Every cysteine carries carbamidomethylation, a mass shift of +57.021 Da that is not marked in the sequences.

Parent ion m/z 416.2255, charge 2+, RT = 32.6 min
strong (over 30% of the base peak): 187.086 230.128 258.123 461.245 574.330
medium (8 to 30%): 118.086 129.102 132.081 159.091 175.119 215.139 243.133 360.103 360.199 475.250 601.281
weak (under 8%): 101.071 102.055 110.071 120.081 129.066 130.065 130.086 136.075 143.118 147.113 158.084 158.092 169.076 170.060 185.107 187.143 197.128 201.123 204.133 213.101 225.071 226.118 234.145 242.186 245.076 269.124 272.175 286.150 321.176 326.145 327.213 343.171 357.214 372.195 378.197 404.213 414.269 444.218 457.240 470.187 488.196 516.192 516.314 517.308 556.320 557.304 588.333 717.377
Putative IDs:
  AWITGQR | very high
Theoretical neutral mass: 830.4399 Da; Precursor error: -4.1 ppm; Bonds covered: 4 of 6; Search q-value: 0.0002; Stretches of unproven order: A1-W2, G5-Q6
Ion assignments: y5 574.330, y4 461.245, b2 258.123, a2 230.128, internal IT 215.139, y1 175.119, y3 360.199, immonium W 159.091, y4-17 444.218, y5-18 556.320, internal IT-18 197.128, y3-17 343.171, y1-17 158.092, y6-17^2 372.195, y5-17 557.304, immonium Q 101.071, y2-17 286.150, internal IT-28 187.143

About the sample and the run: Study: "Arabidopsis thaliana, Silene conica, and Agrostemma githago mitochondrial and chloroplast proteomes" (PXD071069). Experimental condition: organism: Arabidopsis thaliana; strain: Col-0; material: purified chloroplasts from rosette leaves; time: about 9 weeks after sowing; medium: potting mix, short day (10 h light); extract: PreOmics iST lysis, S-trap tryptic digest. The peptides result from digestion with trypsin. Instrument: Q Exactive HF (fragmentation by HCD).